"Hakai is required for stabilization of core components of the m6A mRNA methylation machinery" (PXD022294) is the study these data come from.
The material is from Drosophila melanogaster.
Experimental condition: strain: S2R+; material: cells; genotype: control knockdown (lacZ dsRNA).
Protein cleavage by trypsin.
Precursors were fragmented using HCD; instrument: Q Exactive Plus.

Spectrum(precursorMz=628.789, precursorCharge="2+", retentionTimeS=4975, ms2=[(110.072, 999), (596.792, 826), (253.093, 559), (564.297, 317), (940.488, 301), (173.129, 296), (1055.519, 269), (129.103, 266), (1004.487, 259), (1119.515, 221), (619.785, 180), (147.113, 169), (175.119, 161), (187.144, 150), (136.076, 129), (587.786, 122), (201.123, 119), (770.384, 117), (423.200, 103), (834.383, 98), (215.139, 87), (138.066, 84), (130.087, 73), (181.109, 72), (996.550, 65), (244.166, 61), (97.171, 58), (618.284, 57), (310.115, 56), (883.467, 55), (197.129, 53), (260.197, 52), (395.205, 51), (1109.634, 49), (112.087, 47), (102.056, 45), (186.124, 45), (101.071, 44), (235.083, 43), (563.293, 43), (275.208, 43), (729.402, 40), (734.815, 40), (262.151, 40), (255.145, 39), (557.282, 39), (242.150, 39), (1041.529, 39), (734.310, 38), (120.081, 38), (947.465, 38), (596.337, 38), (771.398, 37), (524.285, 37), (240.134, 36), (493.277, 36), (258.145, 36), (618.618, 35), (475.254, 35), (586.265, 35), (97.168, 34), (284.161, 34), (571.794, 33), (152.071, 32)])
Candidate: HDGLYM[+15.9949]YVSR
Match probability: 0.99
Modified residues: oxidation on M6
Theoretical neutral mass: 1255.5656 Da
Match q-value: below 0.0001
From protein: Nuclear pore complex protein Nup154 (Nup154, Q9V463)
Location: 657-666
Protein's organism: Drosophila melanogaster
Observed mass: 1255.563 Da
Peak annotations:
175.119	y1
262.151	y2
524.285	y4
834.383	y6
947.465	y7
1004.487	y8
1119.515	y9
253.093	b2
310.115	b3
423.200	b4
586.265	b5
770.384	y6-CH4SO
883.467	y7-CH4SO
940.488	y8-CH4SO
1055.519	y9-CH4SO
235.083	b2-H2O
395.205	a4
596.792	prec-CH4SO²⁺
619.785	prec-H2O²⁺
110.072	imm. H
112.087	imm. R-NH3
136.076	imm. Y